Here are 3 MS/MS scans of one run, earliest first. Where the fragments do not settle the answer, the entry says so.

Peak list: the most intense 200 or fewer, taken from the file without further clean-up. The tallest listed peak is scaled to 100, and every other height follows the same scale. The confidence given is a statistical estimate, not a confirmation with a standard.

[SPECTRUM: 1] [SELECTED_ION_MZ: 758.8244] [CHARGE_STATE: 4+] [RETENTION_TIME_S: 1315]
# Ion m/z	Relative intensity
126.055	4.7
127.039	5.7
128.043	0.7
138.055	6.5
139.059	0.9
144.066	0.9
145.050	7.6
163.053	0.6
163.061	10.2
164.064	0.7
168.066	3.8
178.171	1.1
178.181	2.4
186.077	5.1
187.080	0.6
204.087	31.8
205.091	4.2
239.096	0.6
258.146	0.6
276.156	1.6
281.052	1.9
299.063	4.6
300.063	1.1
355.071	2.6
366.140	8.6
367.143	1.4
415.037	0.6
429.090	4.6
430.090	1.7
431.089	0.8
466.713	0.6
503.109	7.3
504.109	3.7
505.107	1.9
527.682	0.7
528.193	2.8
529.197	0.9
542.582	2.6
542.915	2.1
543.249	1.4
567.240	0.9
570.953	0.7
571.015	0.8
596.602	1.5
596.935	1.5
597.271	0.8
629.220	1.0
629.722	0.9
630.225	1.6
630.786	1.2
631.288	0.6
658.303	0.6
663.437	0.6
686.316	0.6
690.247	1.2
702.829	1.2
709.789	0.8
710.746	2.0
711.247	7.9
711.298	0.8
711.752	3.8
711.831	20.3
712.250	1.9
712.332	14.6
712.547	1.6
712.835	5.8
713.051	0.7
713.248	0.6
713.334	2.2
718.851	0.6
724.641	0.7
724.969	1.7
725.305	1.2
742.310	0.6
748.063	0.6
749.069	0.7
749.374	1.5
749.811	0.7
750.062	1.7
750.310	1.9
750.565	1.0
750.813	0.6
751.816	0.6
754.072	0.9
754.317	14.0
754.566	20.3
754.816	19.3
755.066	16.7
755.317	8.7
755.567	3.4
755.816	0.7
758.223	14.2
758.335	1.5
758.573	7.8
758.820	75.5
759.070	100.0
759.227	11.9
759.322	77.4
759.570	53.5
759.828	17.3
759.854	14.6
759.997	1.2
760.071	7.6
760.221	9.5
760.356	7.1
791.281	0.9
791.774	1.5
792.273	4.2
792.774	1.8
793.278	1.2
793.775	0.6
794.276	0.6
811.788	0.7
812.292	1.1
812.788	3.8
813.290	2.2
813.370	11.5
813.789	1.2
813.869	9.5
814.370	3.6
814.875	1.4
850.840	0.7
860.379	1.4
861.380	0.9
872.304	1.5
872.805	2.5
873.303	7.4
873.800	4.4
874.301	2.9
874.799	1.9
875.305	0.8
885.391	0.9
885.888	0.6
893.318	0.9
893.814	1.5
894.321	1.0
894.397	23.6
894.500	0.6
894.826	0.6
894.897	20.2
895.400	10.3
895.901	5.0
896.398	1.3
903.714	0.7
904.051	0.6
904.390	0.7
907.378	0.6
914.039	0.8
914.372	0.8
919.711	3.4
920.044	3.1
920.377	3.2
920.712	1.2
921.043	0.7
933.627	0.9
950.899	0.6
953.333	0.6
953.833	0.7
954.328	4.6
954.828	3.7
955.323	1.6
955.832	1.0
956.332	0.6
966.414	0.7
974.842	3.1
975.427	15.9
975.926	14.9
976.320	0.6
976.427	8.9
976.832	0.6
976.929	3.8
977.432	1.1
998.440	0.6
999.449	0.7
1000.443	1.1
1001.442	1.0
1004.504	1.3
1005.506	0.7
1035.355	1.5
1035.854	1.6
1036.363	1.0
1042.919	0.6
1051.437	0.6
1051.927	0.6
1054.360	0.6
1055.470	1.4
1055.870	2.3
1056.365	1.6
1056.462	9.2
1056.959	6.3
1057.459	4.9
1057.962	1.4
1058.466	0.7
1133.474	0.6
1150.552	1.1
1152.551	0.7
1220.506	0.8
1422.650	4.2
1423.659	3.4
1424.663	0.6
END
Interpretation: QGHSDSHYSSHSSSNTLSSN[+0.9840]ASSAHSDEK (50%)
Explained peaks:
* 258.146 = y2-H2O
* 276.156 = y2
* 567.240 = y11++
* 658.303 = y13-H2O++
* 686.316 = y6
* 712.547 = y27++++
* 724.969 = b21+++
* 725.305 = b21+++ iso1
* 754.317 = parent-H2O++++
* 754.566 = parent-NH3++++
* 754.816 = parent-NH3++++ iso1
* 755.066 = parent-NH3++++ iso2
* 755.317 = parent-NH3++++ iso3
* 758.820 = parent++++
* 759.070 = parent++++ iso1
* 759.322 = parent++++ iso2
* 759.570 = parent++++ iso3
* 860.379 = y8
* 861.380 = y8 iso1
* 919.711 = b27+++
* 920.044 = b27+++ iso1
* 920.377 = b27+++ iso2
* 920.712 = b27+++ iso3
* 1042.919 = b20-NH3++
* 1051.437 = b20++
* 1133.474 = y11
* 1220.506 = y12

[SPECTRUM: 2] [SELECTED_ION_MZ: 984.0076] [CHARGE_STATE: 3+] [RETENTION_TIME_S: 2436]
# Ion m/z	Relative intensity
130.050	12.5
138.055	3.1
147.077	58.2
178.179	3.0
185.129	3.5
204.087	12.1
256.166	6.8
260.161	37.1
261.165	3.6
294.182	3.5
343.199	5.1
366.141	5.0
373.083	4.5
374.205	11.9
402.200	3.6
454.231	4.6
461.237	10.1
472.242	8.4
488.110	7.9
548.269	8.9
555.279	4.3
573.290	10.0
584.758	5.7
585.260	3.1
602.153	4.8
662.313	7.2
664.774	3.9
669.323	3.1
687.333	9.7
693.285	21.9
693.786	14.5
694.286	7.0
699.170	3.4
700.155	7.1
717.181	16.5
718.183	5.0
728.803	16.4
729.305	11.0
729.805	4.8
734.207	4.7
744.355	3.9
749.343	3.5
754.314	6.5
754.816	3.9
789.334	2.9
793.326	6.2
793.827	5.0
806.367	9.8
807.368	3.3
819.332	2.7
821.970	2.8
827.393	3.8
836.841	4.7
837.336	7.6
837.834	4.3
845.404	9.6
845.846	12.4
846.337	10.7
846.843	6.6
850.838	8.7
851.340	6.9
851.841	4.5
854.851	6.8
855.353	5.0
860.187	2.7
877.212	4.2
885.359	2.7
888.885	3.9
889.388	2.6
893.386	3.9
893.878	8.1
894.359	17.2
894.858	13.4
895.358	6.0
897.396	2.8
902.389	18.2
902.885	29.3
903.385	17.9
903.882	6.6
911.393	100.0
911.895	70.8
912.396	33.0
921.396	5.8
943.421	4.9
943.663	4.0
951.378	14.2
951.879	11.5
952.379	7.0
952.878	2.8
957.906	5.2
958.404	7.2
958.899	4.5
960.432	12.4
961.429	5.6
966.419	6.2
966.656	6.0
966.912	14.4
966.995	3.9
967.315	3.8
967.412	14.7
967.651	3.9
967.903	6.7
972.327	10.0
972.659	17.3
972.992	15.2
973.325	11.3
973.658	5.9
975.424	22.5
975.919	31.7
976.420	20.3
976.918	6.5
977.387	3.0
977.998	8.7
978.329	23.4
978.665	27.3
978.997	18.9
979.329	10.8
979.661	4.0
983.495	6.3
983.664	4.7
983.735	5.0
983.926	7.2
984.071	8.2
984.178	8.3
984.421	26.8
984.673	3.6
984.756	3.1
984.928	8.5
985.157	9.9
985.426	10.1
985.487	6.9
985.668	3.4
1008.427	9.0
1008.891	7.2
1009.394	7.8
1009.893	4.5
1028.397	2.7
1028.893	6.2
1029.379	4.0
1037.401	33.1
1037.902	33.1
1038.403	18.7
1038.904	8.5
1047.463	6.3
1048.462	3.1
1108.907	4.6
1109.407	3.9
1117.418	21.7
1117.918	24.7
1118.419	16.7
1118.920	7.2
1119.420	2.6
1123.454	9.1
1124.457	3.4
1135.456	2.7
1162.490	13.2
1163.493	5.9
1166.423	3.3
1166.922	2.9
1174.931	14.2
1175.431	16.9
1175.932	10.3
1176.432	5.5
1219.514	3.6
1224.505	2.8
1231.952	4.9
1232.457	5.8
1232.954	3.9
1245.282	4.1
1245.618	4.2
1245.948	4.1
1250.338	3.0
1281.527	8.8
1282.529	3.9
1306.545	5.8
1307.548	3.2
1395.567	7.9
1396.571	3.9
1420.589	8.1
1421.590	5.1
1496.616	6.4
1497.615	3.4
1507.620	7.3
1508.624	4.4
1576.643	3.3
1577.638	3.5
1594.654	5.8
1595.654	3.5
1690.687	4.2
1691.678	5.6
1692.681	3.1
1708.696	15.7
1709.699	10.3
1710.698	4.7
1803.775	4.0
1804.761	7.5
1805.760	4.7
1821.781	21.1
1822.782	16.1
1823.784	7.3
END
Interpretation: C[+57.0215]DN[-17.0265]DNDC[+57.0215]GDNSDEAGC[+57.0215]SHSC[+57.0215]SSTQFK (70%)
Explained peaks:
* 294.182 = y2
* 373.083 = b3
* 488.110 = b4
* 584.758 = y10++
* 585.260 = y10++ iso1
* 602.153 = b5
* 664.774 = y11++
* 693.285 = y12++
* 693.786 = y12++ iso1
* 694.286 = y12++ iso2
* 699.170 = b6-H2O
* 700.155 = b6-NH3
* 717.181 = b6
* 718.183 = b6 iso1
* 728.803 = y13++
* 729.305 = y13++ iso1
* 729.805 = y13++ iso2
* 793.326 = y14++
* 793.827 = y14++ iso1
* 850.838 = y15++
* 851.340 = y15++ iso1
* 851.841 = y15++ iso2
* 860.187 = b7-NH3
* 877.212 = b7
* 894.359 = y16++
* 894.858 = y16++ iso1
* 895.358 = y16++ iso2
* 951.378 = y17++
* 951.879 = y17++ iso1
* 952.379 = y17++ iso2
* 952.878 = y17++ iso3
* 977.998 = parent-H2O+++
* 978.329 = parent-NH3+++
* 978.665 = parent-NH3+++ iso1
* 978.997 = parent-NH3+++ iso2
* 979.329 = parent-NH3+++ iso3
* 1008.891 = y18++
* 1009.394 = y18++ iso1
* 1009.893 = y18++ iso2
* 1028.397 = y19-H2O++
* 1028.893 = y19-NH3++
* 1037.401 = y19++
* 1037.902 = y19++ iso1
* 1038.403 = y19++ iso2
* 1038.904 = y19++ iso3
* 1108.907 = y20-NH3++
* 1109.407 = y20-NH3++ iso1
* 1117.418 = y20++
* 1117.918 = y20++ iso1
* 1118.419 = y20++ iso2
* 1118.920 = y20++ iso3
* 1166.423 = y21-NH3++
* 1166.922 = y21-NH3++ iso1
* 1174.931 = y21++
* 1175.431 = y21++ iso1
* 1175.932 = y21++ iso2
* 1176.432 = y21++ iso3
* 1231.952 = y22++
* 1232.457 = y22++ iso1
* 1232.954 = y22++ iso2
* 1250.338 = b11

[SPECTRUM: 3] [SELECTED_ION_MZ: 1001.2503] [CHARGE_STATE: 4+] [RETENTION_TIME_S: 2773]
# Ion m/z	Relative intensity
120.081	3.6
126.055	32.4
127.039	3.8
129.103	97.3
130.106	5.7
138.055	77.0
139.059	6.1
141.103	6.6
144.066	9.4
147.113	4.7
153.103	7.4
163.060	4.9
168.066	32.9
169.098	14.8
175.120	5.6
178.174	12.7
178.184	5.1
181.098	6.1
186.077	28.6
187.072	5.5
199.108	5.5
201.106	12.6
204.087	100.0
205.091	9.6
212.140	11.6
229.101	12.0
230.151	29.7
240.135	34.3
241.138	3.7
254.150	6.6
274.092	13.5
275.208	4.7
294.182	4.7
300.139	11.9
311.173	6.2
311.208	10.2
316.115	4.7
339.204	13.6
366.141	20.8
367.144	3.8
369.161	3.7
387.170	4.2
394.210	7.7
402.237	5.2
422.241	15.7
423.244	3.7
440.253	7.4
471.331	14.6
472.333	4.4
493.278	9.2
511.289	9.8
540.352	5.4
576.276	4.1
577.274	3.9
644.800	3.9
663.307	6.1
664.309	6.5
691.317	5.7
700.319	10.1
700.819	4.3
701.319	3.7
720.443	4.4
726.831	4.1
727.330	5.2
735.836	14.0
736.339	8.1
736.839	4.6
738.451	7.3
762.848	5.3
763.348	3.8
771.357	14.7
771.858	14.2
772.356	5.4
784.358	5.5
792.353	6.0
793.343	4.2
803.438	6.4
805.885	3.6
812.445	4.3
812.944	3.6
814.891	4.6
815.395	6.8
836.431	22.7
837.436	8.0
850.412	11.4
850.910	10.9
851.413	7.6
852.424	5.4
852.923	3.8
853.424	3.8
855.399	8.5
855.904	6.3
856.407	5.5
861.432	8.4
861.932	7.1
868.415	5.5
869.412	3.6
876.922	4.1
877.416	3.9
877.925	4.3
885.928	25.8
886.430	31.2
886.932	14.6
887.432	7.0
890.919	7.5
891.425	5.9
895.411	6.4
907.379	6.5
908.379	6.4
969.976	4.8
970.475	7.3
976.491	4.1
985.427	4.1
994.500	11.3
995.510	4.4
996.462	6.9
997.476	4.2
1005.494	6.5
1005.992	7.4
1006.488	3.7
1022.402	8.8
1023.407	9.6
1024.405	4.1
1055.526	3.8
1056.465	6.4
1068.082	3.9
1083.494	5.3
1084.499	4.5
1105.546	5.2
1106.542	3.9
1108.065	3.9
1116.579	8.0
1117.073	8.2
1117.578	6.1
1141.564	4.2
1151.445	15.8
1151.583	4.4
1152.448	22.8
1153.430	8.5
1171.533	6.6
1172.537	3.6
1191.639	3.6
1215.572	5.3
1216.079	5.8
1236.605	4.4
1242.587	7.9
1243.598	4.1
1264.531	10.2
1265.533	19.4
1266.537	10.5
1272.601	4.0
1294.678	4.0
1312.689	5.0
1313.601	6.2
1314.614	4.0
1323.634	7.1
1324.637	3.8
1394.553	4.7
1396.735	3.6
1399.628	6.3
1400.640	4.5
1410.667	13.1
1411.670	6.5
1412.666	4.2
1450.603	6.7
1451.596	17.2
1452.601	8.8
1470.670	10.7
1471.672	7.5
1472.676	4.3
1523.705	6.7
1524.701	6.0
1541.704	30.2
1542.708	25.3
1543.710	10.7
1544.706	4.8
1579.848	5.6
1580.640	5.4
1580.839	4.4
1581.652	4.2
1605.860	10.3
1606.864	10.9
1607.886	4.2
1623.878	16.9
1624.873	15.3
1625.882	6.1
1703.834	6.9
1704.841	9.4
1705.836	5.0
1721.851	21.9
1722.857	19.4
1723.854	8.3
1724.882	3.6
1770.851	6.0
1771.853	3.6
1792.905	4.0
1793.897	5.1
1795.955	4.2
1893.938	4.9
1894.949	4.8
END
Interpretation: TKPMASVSNAHTSSTQAAPAAVTAPTLSSNQGTPTS[+79.9663]PVKK (90%)
Theoretical neutral mass: 4000.9565 Da; Precursor mass error: +3.9 ppm; Intensity explained: 39%
Explained peaks:
* 129.103 = y1-H2O
* 130.106 = y1-H2O iso1
* 147.113 = y1
* 212.140 = b2-H2O
* 230.151 = b2
* 240.135 = AAP internal
* 241.138 = AAP internal iso1
* 275.208 = y2
* 300.139 = PMA internal
* 311.173 = AAPA internal
* 339.204 = PAAV internal
* 387.170 = PMAS internal
* 440.253 = PAAVT internal
* 471.331 = y4
* 472.333 = y4 iso1
* 511.289 = PAAVTA internal
* 540.352 = y5-H3PO4
* 738.451 = y7-H3PO4
* 805.885 = b16-H2O++
* 812.445 = y16-H3PO4++
* 812.944 = y16-H3PO4++ iso1
* 814.891 = b16++
* 815.395 = b16++ iso1
* 836.431 = y7
* 837.436 = y7 iso1
* 850.412 = b17++
* 850.910 = b17++ iso1
* 851.413 = b17++ iso2
* 861.432 = y16++
* 861.932 = y16++ iso1
* 876.922 = b18-H2O++
* 877.416 = b18-H2O++ iso1
* 877.925 = b18-H2O++ iso2
* 885.928 = b18++
* 886.430 = b18++ iso1
* 886.932 = b18++ iso2
* 887.432 = b18++ iso3
* 969.976 = b20++
* 970.475 = b10-NH3
* 976.491 = y9-H2O
* 994.500 = y9
* 995.510 = y9 iso1
* 1005.494 = b21++
* 1005.992 = b21++ iso1
* 1006.488 = b21++ iso2
* 1105.546 = b23++
* 1108.065 = y22-NH3++
* 1116.579 = y22++
* 1117.073 = y22++ iso1
* 1117.578 = y22++ iso2
* 1236.605 = y11
* 1312.689 = y13-H3PO4
* 1323.634 = y12
* 1324.637 = y12 iso1
* 1410.667 = y13
* 1411.670 = y13 iso1
* 1412.666 = y13 iso2
* 1623.878 = y16-H3PO4
* 1624.873 = y16-H3PO4 iso1
* 1625.882 = y16-H3PO4 iso2
* 1703.834 = y16-H2O
* 1704.841 = y16-NH3
* 1705.836 = y16-NH3 iso1
* 1721.851 = y16
* 1722.857 = y16 iso1
* 1723.854 = y16 iso2
* 1770.851 = b18
* 1771.853 = b18 iso1
* 1792.905 = y17
* 1793.897 = y17 iso1
* 1795.955 = y18-H3PO4
* 1893.938 = y18
* 1894.949 = y18 iso1

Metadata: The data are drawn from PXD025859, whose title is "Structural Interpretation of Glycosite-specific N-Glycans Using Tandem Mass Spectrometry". Recorded for this sample: organism: Mus musculus; material: brain; treatment: untreated; extract: MAX glycopeptide enrichment. For digestion, trypsin was used. Mass spectrometer Orbitrap Fusion Lumos, fragmentation HCD.